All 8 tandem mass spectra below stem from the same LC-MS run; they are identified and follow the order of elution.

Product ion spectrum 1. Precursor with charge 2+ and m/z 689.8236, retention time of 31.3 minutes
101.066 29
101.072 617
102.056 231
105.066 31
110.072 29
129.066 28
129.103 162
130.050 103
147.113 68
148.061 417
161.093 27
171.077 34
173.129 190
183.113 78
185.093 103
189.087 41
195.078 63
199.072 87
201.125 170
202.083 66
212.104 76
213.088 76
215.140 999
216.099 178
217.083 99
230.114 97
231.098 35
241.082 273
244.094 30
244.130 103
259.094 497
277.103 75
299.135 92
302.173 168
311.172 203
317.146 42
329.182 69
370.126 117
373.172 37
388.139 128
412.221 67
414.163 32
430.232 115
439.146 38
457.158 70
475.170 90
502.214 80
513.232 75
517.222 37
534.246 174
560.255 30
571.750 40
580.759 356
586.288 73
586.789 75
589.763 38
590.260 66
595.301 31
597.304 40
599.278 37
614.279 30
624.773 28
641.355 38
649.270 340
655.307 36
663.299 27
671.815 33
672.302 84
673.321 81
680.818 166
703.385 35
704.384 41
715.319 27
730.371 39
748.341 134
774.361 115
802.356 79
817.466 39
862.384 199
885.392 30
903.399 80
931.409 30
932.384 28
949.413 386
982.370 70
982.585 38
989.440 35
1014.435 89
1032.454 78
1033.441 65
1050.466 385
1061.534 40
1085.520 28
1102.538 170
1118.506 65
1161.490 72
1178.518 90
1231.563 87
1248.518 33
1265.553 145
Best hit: LSQTSNVDKEEE, high, 99%
Precursor neutral mass: 1377.633 Da
Order taken from the database: K9-E10
Annotation: 148.06 is y1, 277.10 is y2, 534.25 is y4, 649.27 is y5, 748.34 is y6, 862.38 is y7, 949.41 is y8, 1050.47 is y9, 1178.52 is y10, 589.76 is y10(2+), 1265.55 is y11, 201.13 is b2, 329.18 is b3, 430.23 is b4, 730.37 is b7, 1102.54 is b10, 1231.56 is b11, 130.05 is y1-H2O, 259.09 is y2-H2O, 388.14 is y3-H2O, 517.22 is y4-NH3, 931.41 is y8-H2O, 932.38 is y8-NH3, 1032.45 is y9-H2O, 1033.44 is y9-NH3, 1161.49 is y10-NH3, 580.76 is y10-H2O(2+), 1248.52 is y11-NH3, 624.77 is y11-NH3(2+), 183.11 is b2-H2O, 311.17 is b3-H2O, 412.22 is b4-H2O, 614.28 is b6-NH3, 1085.52 is b10-NH3, 173.13 is a2, 680.82 is precursor-H2O(2+), 161.09 is TS-CO internal, 171.08 is TS-H2O internal, 189.09 is TS internal, 202.08 is SN internal, 212.10 is QT-H2O internal, 216.10 is SQ internal, 230.11 is QT internal, 244.13 is DK internal, 299.14 is SQT-H2O internal, 317.15 is SQT internal, 373.17 is DKE internal, 502.21 is DKEE internal, 101.07 is immonium Q, 102.06 is immonium E

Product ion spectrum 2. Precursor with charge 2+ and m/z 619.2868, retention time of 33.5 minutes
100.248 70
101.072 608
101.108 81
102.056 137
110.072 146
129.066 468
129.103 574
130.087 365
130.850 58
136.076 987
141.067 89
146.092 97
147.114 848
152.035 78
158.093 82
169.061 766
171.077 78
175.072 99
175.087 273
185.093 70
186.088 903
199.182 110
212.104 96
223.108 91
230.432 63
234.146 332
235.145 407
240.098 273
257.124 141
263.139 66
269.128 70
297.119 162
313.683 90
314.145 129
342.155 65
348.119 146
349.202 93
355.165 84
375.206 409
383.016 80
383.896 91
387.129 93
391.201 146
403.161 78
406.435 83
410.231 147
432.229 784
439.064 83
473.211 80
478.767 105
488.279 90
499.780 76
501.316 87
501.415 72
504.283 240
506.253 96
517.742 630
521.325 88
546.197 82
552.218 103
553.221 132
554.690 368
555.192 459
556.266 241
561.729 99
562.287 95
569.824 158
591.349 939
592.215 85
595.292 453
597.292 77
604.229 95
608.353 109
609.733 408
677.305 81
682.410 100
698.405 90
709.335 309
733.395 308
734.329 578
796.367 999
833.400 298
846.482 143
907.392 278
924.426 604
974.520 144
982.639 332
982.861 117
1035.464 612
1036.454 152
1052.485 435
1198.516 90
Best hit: GQQQSNYGPMK, high, 99%
Precursor neutral mass: 1236.559 Da
Order taken from the database: G1-Q2, P9-M10
Annotation: 147.11 is y1, 375.21 is y3, 432.23 is y4, 595.29 is y5, 709.34 is y6, 796.37 is y7, 924.43 is y8, 1052.49 is y9, 186.09 is b2, 314.15 is b3, 129.10 is y1-H2O, 130.09 is y1-NH3, 907.39 is y8-NH3, 1035.46 is y9-NH3, 517.74 is y9-H2O(2+), 169.06 is b2-NH3, 297.12 is b3-NH3, 158.09 is a2, 257.12 is QQ internal, 101.07 is immonium Q, 101.11 is immonium K, 136.08 is immonium Y

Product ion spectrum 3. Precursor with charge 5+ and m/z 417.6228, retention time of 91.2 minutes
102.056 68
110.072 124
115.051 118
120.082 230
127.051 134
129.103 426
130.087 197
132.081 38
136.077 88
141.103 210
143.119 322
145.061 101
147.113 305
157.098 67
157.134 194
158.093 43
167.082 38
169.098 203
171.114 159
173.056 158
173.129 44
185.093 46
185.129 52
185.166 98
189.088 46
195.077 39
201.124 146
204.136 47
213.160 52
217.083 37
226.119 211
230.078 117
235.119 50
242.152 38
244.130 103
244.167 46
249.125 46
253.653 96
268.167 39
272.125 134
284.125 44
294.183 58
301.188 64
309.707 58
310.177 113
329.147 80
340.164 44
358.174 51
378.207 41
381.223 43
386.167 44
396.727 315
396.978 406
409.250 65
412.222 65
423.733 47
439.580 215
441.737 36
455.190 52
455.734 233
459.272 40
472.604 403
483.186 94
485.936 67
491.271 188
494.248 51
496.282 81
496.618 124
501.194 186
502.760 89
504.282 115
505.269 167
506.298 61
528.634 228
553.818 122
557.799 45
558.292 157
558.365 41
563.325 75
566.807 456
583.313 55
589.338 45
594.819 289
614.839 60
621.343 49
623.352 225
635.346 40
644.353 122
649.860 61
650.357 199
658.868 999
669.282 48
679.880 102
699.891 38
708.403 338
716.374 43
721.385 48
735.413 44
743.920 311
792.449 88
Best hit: DGVGGDPAVALPHRRFEYK, high, 99%
Precursor neutral mass: 2083.078 Da
Order taken from the database: D1-G2, P12-E17
Annotation: 147.11 is y1, 310.18 is y2, 566.81 is y8(2+), 378.21 is y8(3+), 623.35 is y9(2+), 658.87 is y10(2+), 439.58 is y10(3+), 708.40 is y11(2+), 472.60 is y11(3+), 743.92 is y12(2+), 496.28 is y12(3+), 792.45 is y13(2+), 528.63 is y13(3+), 173.06 is b2, 272.13 is b3, 329.15 is b4, 386.17 is b5, 501.19 is b6, 669.28 is b8, 129.10 is y1-H2O, 130.09 is y1-NH3, 557.80 is y8-H2O(2+), 558.29 is y8-NH3(2+), 614.84 is y9-NH3(2+), 649.86 is y10-H2O(2+), 650.36 is y10-NH3(2+), 699.89 is y11-NH3(2+), 735.41 is y12-NH3(2+), 483.19 is b6-H2O, 145.06 is a2, 244.13 is a3, 358.17 is a5, 115.05 is GG internal, 141.10 is PA-CO internal, 143.12 is AV-CO internal, 157.10 is GV internal, 157.13 is AL-CO internal, 169.10 is PA internal, 171.11 is AV internal, 185.13 is AL internal, 230.08 is GGD internal, 235.12 is PH internal, 242.15 is AVA internal, 268.17 is PAV internal, 284.13 is DPA internal, 102.06 is immonium E, 110.07 is immonium H, 120.08 is immonium F, 136.08 is immonium Y, 496.62 is y12(3+) 13C

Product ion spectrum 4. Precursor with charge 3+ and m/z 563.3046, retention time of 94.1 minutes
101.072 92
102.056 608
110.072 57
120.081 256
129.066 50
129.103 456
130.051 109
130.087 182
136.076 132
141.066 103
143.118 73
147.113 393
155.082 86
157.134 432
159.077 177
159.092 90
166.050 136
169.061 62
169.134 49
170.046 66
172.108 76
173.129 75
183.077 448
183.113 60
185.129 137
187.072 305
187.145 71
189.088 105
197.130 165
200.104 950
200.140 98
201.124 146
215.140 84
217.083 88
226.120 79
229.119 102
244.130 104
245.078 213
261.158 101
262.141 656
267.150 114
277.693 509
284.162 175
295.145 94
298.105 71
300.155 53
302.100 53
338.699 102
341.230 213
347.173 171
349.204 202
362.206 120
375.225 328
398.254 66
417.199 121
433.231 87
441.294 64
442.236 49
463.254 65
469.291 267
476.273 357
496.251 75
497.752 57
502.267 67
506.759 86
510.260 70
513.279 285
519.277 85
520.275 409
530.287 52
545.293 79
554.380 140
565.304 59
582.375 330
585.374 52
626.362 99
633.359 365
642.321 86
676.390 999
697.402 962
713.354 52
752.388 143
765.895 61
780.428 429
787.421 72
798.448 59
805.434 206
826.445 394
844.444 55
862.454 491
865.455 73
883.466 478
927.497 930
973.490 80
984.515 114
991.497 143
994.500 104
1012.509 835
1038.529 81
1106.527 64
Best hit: ALRQLDEGEISTIDK, high, 99%
Precursor neutral mass: 1686.892 Da
Order taken from the database: A1-L2, I10-S11
Annotation: 147.11 is y1, 262.14 is y2, 375.23 is y3, 476.27 is y4, 676.39 is y6, 338.70 is y6(2+), 805.43 is y7, 862.45 is y8, 991.50 is y9, 496.25 is y9(2+), 1106.53 is y10, 752.39 is y13(2+), 185.13 is b2, 341.23 is b3, 469.29 is b4, 582.38 is b5, 697.40 is b6, 349.20 is b6(2+), 826.45 is b7, 883.47 is b8, 442.24 is b8(2+), 1012.51 is b9, 506.76 is b9(2+), 129.10 is y1-H2O, 130.09 is y1-NH3, 244.13 is y2-H2O, 545.29 is y5-H2O, 787.42 is y7-H2O, 844.44 is y8-H2O, 973.49 is y9-H2O, 865.46 is b8-H2O, 433.23 is b8-H2O(2+), 994.50 is b9-H2O, 497.75 is b9-H2O(2+), 157.13 is a2, 441.29 is a4, 554.38 is a5, 798.45 is a7, 984.52 is a9, 159.08 is EG-CO internal, 169.06 is EG-H2O internal, 173.13 is IS-CO internal, 183.11 is IS-H2O internal, 187.07 is EG internal, 187.15 is TI-CO internal, 189.09 is ST internal, 197.13 is TI-H2O internal, 201.12 is IS internal, 215.14 is TI internal, 217.08 is DE-CO internal, 229.12 is LD internal, 245.08 is DE internal, 300.16 is GEI internal, 302.10 is DEG internal, 398.25 is LRQ internal, 417.20 is STID internal, 513.28 is RQLD internal, 101.07 is immonium Q, 102.06 is immonium E

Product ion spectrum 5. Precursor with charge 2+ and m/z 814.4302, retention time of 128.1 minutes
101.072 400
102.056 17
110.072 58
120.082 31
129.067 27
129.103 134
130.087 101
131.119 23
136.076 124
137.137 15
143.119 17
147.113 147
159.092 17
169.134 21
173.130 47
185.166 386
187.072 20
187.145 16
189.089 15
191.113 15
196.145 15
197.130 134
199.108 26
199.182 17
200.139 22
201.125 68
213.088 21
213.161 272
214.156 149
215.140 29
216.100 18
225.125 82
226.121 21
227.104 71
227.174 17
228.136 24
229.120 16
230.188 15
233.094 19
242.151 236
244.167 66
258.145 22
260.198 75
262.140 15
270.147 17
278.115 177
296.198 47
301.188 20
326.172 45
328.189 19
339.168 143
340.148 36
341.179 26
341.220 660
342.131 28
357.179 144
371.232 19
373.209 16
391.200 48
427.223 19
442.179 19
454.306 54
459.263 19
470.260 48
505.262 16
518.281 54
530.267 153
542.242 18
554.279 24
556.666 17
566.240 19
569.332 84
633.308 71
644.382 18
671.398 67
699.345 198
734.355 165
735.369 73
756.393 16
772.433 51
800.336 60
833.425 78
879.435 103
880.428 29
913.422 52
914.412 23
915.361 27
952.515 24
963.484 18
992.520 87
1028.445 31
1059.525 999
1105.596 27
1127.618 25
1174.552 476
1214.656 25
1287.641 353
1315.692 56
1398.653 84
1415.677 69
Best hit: VLQIDPEVTDEEIK, high, 99%
Precursor neutral mass: 1626.846 Da
Order taken from the database: V1-L2, P6-E7
Annotation: 147.11 is y1, 260.20 is y2, 518.28 is y4, 633.31 is y5, 734.36 is y6, 833.43 is y7, 1059.53 is y9, 530.27 is y9(2+), 1174.55 is y10, 1287.64 is y11, 213.16 is b2, 341.22 is b3, 454.31 is b4, 569.33 is b5, 129.10 is y1-H2O, 130.09 is y1-NH3, 371.23 is y3-H2O, 699.35 is y12-H2O(2+), 185.17 is a2, 173.13 is VT-CO internal, 199.11 is PE-CO internal, 201.13 is VT internal, 213.09 is DP internal, 214.16 is LQ-CO internal, 227.10 is PE internal, 229.12 is ID internal, 242.15 is LQ internal, 326.17 is IDP internal, 342.13 is DPE internal, 357.18 is QID internal, 427.22 is PEVT internal, 470.26 is LQID internal, 101.07 is immonium Q, 102.06 is immonium E

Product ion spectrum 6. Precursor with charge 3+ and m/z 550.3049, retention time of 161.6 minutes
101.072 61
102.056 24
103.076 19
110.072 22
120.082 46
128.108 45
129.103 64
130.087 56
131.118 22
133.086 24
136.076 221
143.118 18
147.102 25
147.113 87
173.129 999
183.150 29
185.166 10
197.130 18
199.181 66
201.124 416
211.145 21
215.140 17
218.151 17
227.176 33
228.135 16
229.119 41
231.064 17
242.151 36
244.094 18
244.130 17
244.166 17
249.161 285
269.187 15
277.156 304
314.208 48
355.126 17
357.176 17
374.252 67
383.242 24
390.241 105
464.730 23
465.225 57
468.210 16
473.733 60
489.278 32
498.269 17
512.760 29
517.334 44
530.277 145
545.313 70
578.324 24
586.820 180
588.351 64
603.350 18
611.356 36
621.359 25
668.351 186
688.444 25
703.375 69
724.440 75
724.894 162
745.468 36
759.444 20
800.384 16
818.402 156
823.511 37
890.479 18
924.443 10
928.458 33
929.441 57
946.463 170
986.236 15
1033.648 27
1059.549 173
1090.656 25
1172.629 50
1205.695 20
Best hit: SLLYLLQDDVDRAK, high, 99%
Precursor neutral mass: 1647.893 Da
Order taken from the database: S1-L2
Annotation: 147.11 is y1, 218.15 is y2, 374.25 is y3, 489.28 is y4, 588.35 is y5, 703.38 is y6, 818.40 is y7, 946.46 is y8, 473.73 is y8(2+), 1059.55 is y9, 530.28 is y9(2+), 1172.63 is y10, 586.82 is y10(2+), 668.35 is y11(2+), 724.89 is y12(2+), 201.12 is b2, 314.21 is b3, 129.10 is y1-H2O, 130.09 is y1-NH3, 928.46 is y8-H2O, 929.44 is y8-NH3, 464.73 is y8-H2O(2+), 465.23 is y8-NH3(2+), 173.13 is a2, 199.18 is LL-CO internal, 227.18 is LL internal, 231.06 is DD internal, 242.15 is LQ internal, 244.09 is QD internal, 249.16 is LY-CO internal, 277.16 is LY internal, 357.18 is LQD internal, 390.24 is LLY internal, 101.07 is immonium Q, 136.08 is immonium Y

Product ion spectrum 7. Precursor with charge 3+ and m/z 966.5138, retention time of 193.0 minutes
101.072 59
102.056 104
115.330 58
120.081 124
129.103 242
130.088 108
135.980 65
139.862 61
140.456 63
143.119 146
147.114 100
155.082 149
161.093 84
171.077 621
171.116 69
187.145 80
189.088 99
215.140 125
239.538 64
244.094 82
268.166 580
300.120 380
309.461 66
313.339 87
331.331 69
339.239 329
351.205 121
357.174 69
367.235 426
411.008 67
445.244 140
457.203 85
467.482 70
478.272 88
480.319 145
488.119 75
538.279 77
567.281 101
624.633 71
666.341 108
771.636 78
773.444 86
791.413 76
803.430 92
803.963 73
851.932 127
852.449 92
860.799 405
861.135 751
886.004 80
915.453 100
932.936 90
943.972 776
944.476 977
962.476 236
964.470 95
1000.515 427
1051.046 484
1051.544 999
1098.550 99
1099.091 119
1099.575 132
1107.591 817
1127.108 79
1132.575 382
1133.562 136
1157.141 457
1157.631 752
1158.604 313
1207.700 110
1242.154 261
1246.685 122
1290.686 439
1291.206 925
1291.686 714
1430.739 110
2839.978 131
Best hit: STEPGLVLTLGQGDVGQLGLGENVMERK, fairly high, 90%
Precursor neutral mass: 2896.520 Da
Order taken from the database: S1-T2, G5-V7, Q12-V15, G16-L18, G21-R27
Annotation: 147.11 is y1, 962.48 is y8, 538.28 is y9(2+), 1132.58 is y10, 1430.74 is y13, 915.45 is y17(2+), 943.97 is y18(2+), 1000.52 is y19(2+), 1051.05 is y20(2+), 1107.59 is y21(2+), 1242.15 is y24(2+), 1290.69 is y25(2+), 860.80 is y25(3+), 189.09 is b2, 129.10 is y1-H2O, 130.09 is y1-NH3, 944.48 is y8-H2O, 171.08 is b2-H2O, 300.12 is b3-H2O, 567.28 is b6-H2O, 666.34 is b7-H2O, 161.09 is a2, 268.17 is PGL internal, 357.17 is GLGE internal, 367.24 is PGLV internal, 480.32 is PGLVL internal, 101.07 is immonium Q, 102.06 is immonium E, 861.14 is y25(3+) 13C, 1051.54 is y20(2+) 13C

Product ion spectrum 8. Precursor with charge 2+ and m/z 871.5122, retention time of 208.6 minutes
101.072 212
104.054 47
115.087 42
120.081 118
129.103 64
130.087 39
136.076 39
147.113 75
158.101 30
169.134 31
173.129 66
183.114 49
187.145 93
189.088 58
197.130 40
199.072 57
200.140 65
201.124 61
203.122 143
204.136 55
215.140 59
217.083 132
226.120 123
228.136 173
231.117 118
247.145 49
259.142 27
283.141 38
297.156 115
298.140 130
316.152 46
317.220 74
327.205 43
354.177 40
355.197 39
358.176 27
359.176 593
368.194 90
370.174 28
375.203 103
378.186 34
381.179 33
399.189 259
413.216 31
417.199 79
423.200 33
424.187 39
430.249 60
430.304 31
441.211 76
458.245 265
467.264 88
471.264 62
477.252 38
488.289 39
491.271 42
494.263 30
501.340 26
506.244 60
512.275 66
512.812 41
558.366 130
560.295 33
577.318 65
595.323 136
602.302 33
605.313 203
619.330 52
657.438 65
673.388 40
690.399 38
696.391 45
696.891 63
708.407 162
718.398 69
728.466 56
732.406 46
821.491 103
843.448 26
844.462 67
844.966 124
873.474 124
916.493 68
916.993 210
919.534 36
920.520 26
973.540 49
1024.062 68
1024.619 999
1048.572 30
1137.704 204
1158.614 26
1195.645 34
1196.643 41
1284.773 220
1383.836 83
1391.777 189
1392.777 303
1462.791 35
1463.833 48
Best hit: MVQVFIPAQAVGAIIGK, high, 99%
Precursor neutral mass: 1741.010 Da
Order taken from the database: M1-V2, P7-Q9
Annotation: 147.11 is y1, 204.14 is y2, 317.22 is y3, 430.30 is y4, 501.34 is y5, 558.37 is y6, 657.44 is y7, 728.47 is y8, 1024.62 is y11, 512.81 is y11(2+), 1137.70 is y12, 1284.77 is y13, 1383.84 is y14, 231.12 is b2, 359.18 is b3, 458.25 is b4, 605.31 is b5, 718.40 is b6, 129.10 is y1-H2O, 130.09 is y1-NH3, 203.12 is a2, 430.25 is a4, 577.32 is a5, 690.40 is a6, 200.14 is VQ-CO internal, 228.14 is VQ internal, 247.15 is VF internal, 297.16 is PAQ internal, 327.21 is VQV internal, 368.19 is PAQA internal, 375.20 is QVF internal, 467.26 is PAQAV internal, 488.29 is QVFI internal, 101.07 is immonium Q, 104.05 is immonium M, 120.08 is immonium F

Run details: Sampled organism(s): Homo sapiens. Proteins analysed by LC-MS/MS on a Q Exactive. The sample: method: Q Exactive, LC-MS/MS. The fragments were produced by HCD.